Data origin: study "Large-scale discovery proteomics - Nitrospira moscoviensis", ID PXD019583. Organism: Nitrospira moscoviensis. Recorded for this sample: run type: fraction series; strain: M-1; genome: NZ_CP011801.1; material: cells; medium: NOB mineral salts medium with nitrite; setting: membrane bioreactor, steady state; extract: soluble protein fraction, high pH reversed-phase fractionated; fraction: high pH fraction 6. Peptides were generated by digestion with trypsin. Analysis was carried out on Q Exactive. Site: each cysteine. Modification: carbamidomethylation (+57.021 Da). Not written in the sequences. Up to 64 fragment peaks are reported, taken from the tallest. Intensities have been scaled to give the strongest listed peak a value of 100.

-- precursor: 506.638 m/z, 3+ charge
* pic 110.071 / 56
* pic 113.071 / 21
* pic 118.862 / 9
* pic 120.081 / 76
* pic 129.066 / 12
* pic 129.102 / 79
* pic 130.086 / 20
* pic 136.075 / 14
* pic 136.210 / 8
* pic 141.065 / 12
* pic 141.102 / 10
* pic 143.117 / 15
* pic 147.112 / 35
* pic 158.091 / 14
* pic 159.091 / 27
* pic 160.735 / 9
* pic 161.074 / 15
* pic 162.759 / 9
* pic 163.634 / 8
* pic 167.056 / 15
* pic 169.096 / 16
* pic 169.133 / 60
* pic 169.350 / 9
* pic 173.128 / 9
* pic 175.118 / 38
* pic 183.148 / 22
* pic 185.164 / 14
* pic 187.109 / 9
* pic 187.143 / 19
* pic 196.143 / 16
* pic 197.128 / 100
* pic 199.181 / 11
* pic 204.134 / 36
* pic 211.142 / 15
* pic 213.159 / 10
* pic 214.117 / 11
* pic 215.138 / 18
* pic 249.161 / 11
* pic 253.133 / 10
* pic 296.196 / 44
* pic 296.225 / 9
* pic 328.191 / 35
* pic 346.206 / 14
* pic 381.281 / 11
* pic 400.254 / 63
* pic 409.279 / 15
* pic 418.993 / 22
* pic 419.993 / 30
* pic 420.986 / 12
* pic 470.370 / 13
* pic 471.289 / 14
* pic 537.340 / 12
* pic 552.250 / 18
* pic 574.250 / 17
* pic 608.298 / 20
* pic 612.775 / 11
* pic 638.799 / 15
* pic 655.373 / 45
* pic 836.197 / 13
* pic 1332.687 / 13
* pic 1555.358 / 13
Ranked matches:
  AGLPVVIVNPSAPVGK, fairly confident
Mods: none | Calculated mass: 1516.8977 Da | Explained intensity: 31% | Taxon: Nitrospira moscoviensis | Measured neutral mass: 1516.892 Da | Order not shown by the fragments: A1-G2, L3-V6, I7-N9, P10-S11, P13-V14
Assigned peaks:
- y1, 147.112
- y2, 204.134
- y4, 400.254
- y5, 471.289
- y7, 655.373
- y7++, 328.191
- b2, 129.066
- b6, 537.340
- y1-H2O, 129.102
- y1-NH3, 130.086
- y2-NH3, 187.109
- PVV internal, 296.196
- LPVV internal, 409.279